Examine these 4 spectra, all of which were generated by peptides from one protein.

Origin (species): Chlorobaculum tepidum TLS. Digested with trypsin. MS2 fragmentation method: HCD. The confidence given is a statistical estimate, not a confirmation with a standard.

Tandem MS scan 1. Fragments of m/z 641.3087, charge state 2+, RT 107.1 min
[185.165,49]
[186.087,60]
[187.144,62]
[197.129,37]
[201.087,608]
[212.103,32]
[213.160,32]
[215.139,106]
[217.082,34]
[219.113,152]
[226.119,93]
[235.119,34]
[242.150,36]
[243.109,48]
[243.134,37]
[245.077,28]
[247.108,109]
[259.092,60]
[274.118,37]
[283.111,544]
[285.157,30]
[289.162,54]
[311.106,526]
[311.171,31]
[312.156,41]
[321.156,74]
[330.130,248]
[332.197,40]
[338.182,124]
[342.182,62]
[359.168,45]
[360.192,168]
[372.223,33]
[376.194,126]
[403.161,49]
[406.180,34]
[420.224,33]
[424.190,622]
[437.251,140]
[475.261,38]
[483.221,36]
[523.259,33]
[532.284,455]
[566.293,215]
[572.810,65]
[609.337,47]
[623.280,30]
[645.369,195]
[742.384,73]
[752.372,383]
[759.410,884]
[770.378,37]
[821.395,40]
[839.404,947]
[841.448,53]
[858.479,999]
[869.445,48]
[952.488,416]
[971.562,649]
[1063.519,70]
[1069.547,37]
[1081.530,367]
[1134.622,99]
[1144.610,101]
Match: AEELSWEVYR
Estimated probability: 0.99
What each peak is:
[185.165,49] = ?
[186.087,60] = ?
[187.144,62] = ?
[197.129,37] = ?
[201.087,608] = b2
[212.103,32] = ?
[213.160,32] = ?
[215.139,106] = ?
[217.082,34] = ?
[219.113,152] = ?
[226.119,93] = ?
[235.119,34] = ?
[242.150,36] = ?
[243.109,48] = ?
[243.134,37] = ?
[245.077,28] = ?
[247.108,109] = ?
[259.092,60] = ?
[274.118,37] = ?
[283.111,544] = ?
[285.157,30] = ?
[289.162,54] = ?
[311.106,526] = ?
[311.171,31] = ?
[312.156,41] = ?
[321.156,74] = y2-NH3
[330.130,248] = b3
[332.197,40] = ?
[338.182,124] = y2
[342.182,62] = ?
[359.168,45] = ?
[360.192,168] = ?
[372.223,33] = ?
[376.194,126] = ?
[403.161,49] = SWE internal
[406.180,34] = ?
[420.224,33] = y3-NH3
[424.190,622] = ?
[437.251,140] = y3
[475.261,38] = ?
[483.221,36] = ?
[523.259,33] = ?
[532.284,455] = ?
[566.293,215] = y4
[572.810,65] = ?
[609.337,47] = ?
[623.280,30] = ?
[645.369,195] = ?
[742.384,73] = ?
[752.372,383] = y5
[759.410,884] = ?
[770.378,37] = ?
[821.395,40] = y6-H2O
[839.404,947] = y6
[841.448,53] = ?
[858.479,999] = ?
[869.445,48] = ?
[952.488,416] = y7
[971.562,649] = ?
[1063.519,70] = y8-H2O
[1069.547,37] = ?
[1081.530,367] = y8
[1134.622,99] = ?
[1144.610,101] = ?
Probably mixed in: M(+15.99)YLVNLGVSGGR, 2+, precursor 641.33. Ions: y3 289.162, b2 311.106, y4 376.194, b3 424.190, y5 475.261, b4 523.259, y6 532.284, y7 645.369, y8 759.410, y9 858.479, y10 971.562, y11 1134.622

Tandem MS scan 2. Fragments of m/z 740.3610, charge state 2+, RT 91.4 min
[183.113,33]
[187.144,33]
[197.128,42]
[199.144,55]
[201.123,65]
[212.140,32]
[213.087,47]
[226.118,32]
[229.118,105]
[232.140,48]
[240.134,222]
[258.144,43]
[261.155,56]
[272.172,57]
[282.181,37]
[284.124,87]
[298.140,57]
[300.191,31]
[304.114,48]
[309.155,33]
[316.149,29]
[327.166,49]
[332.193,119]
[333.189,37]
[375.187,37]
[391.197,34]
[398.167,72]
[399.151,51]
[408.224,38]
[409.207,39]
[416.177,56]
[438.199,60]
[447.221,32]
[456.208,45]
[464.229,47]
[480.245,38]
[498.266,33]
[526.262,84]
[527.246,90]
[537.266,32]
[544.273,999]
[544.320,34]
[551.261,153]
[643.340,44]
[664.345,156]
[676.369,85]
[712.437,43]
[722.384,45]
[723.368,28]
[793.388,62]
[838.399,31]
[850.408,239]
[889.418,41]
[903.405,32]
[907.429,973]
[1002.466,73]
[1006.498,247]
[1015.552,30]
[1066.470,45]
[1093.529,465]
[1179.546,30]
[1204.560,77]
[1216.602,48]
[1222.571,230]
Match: GTVESVGGELSMTGR
Estimated probability: 0.99
What each peak is:
[183.113,33] = TV-H2O internal
[187.144,33] = ?
[197.128,42] = ?
[199.144,55] = ?
[201.123,65] = TV internal
[212.140,32] = ?
[213.087,47] = ?
[226.118,32] = ?
[229.118,105] = VE internal
[232.140,48] = y2
[240.134,222] = b3-H2O
[258.144,43] = b3
[261.155,56] = ?
[272.172,57] = ?
[282.181,37] = ?
[284.124,87] = ?
[298.140,57] = VES-H2O internal
[300.191,31] = ?
[304.114,48] = ?
[309.155,33] = ?
[316.149,29] = VES internal
[327.166,49] = ?
[332.193,119] = ?
[333.189,37] = y3
[375.187,37] = ?
[391.197,34] = ?
[398.167,72] = ?
[399.151,51] = ?
[408.224,38] = ?
[409.207,39] = ?
[416.177,56] = ?
[438.199,60] = ?
[447.221,32] = ?
[456.208,45] = b5-H2O
[464.229,47] = y4
[480.245,38] = ?
[498.266,33] = ?
[526.262,84] = ?
[527.246,90] = ?
[537.266,32] = ?
[544.273,999] = ?
[544.320,34] = ?
[551.261,153] = y5
[643.340,44] = ?
[664.345,156] = y6
[676.369,85] = ?
[712.437,43] = ?
[722.384,45] = ?
[723.368,28] = ?
[793.388,62] = y7
[838.399,31] = ?
[850.408,239] = y8
[889.418,41] = y9-H2O
[903.405,32] = ?
[907.429,973] = y9
[1002.466,73] = ?
[1006.498,247] = y10
[1015.552,30] = ?
[1066.470,45] = ?
[1093.529,465] = y11
[1179.546,30] = ?
[1204.560,77] = y12-H2O
[1216.602,48] = ?
[1222.571,230] = y12

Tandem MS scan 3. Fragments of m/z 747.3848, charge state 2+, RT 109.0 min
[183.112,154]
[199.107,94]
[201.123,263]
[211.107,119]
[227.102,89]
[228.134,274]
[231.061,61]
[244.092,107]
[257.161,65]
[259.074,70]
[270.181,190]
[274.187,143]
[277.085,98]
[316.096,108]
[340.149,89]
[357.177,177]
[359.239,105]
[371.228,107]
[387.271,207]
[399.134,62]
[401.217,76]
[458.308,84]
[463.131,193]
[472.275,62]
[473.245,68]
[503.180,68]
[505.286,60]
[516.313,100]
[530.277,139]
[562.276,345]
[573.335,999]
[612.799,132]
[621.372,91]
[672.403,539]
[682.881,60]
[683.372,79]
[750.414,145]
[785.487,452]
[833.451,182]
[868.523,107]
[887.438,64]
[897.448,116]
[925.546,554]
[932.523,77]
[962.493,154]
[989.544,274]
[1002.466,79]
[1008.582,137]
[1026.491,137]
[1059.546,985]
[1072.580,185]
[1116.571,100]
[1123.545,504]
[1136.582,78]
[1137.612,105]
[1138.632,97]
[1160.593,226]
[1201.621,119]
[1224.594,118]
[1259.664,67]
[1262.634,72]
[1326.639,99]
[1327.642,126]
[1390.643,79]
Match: GIVTPEM(+15.99)EYVAIR
Estimated probability: 0.99
What each peak is:
[183.112,154] = ?
[199.107,94] = ?
[201.123,263] = ?
[211.107,119] = ?
[227.102,89] = ?
[228.134,274] = ?
[231.061,61] = ?
[244.092,107] = ?
[257.161,65] = ?
[259.074,70] = ?
[270.181,190] = b3
[274.187,143] = ?
[277.085,98] = ?
[316.096,108] = ?
[340.149,89] = ?
[357.177,177] = ?
[359.239,105] = y3
[371.228,107] = b4
[387.271,207] = ?
[399.134,62] = ?
[401.217,76] = ?
[458.308,84] = y4
[463.131,193] = ?
[472.275,62] = ?
[473.245,68] = ?
[503.180,68] = ?
[505.286,60] = ?
[516.313,100] = ?
[530.277,139] = y9-CH4SO^2
[562.276,345] = y9^2
[573.335,999] = ?
[612.799,132] = y10^2
[621.372,91] = y5
[672.403,539] = ?
[682.881,60] = ?
[683.372,79] = ?
[750.414,145] = y6
[785.487,452] = ?
[833.451,182] = y7-CH4SO
[868.523,107] = ?
[887.438,64] = ?
[897.448,116] = y7
[925.546,554] = ?
[932.523,77] = ?
[962.493,154] = y8-CH4SO
[989.544,274] = ?
[1002.466,79] = ?
[1008.582,137] = ?
[1026.491,137] = y8
[1059.546,985] = y9-CH4SO
[1072.580,185] = ?
[1116.571,100] = ?
[1123.545,504] = y9
[1136.582,78] = ?
[1137.612,105] = ?
[1138.632,97] = ?
[1160.593,226] = y10-CH4SO
[1201.621,119] = ?
[1224.594,118] = y10
[1259.664,67] = y11-CH4SO
[1262.634,72] = ?
[1326.639,99] = ?
[1327.642,126] = ?
[1390.643,79] = ?
Probably mixed in: LNEM(+15.99)GM(+15.99)LVGEIVR, 2+, precursor 746.88. Ions: b2 228.134, y2 274.187, b3 357.177, y3 387.271, y4 516.313, y5 573.335, y6 672.403, y7 785.487, y8 932.523, y9 989.544, y10 1136.582

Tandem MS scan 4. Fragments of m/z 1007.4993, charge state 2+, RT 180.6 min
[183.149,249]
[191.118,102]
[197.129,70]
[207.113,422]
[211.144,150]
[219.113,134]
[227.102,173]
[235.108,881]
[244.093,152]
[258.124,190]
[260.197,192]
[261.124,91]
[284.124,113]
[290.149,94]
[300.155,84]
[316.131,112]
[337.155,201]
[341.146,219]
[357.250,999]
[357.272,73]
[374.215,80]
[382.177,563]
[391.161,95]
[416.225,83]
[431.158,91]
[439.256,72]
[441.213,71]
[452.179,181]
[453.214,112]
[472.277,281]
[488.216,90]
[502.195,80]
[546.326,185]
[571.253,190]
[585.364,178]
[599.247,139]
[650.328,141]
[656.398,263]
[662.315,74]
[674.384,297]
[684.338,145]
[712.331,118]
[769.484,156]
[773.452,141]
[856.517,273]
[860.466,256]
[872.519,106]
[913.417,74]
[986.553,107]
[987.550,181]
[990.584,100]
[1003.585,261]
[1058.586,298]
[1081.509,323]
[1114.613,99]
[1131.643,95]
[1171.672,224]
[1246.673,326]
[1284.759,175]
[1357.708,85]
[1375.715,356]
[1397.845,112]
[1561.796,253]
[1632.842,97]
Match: YAFAWEDQFSLALDPLK
Estimated probability: 0.99
What each peak is:
[183.149,249] = PL-CO internal
[191.118,102] = AF-CO internal
[197.129,70] = ?
[207.113,422] = a2
[211.144,150] = PL internal
[219.113,134] = AF internal
[227.102,173] = ?
[235.108,881] = b2
[244.093,152] = DQ internal
[258.124,190] = AW internal
[260.197,192] = y2
[261.124,91] = ?
[284.124,113] = ?
[290.149,94] = AFA internal
[300.155,84] = ALD internal
[316.131,112] = WE internal
[337.155,201] = ?
[341.146,219] = ?
[357.250,999] = y3
[357.272,73] = ?
[374.215,80] = ?
[382.177,563] = b3
[391.161,95] = DQF internal
[416.225,83] = ?
[431.158,91] = WED internal
[439.256,72] = LDPL internal
[441.213,71] = ?
[452.179,181] = ?
[453.214,112] = b4
[472.277,281] = y4
[488.216,90] = ?
[502.195,80] = AWED internal
[546.326,185] = ?
[571.253,190] = ?
[585.364,178] = y5
[599.247,139] = ?
[650.328,141] = ?
[656.398,263] = y6
[662.315,74] = ?
[674.384,297] = ?
[684.338,145] = ?
[712.331,118] = ?
[769.484,156] = y7
[773.452,141] = ?
[856.517,273] = y8
[860.466,256] = ?
[872.519,106] = ?
[913.417,74] = ?
[986.553,107] = y9-NH3
[987.550,181] = ?
[990.584,100] = ?
[1003.585,261] = y9
[1058.586,298] = ?
[1081.509,323] = ?
[1114.613,99] = y10-NH3
[1131.643,95] = y10
[1171.672,224] = ?
[1246.673,326] = y11
[1284.759,175] = ?
[1357.708,85] = y12-H2O
[1375.715,356] = y12
[1397.845,112] = ?
[1561.796,253] = y13
[1632.842,97] = y14
Probably mixed in: AGPENFLLLADVVGANATLK, 2+, precursor 1007.05. Ions: y5 546.326, y7 674.384, y8 773.452, y9 872.519, y10 987.550, y11 1058.586, y12 1171.672, y13 1284.759, y14 1397.845

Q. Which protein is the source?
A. Phosphomethylpyrimidine synthase (thiC, Q8KCH9).

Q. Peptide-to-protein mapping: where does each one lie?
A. GTVESVGGELSMTGR (87-101), GIVTPEMEYVAIR (121-133), AEELSWEVYR (259-268), YAFAWEDQFSLALDPLK (497-513).

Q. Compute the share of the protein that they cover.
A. 55 of its 556 residues (10%).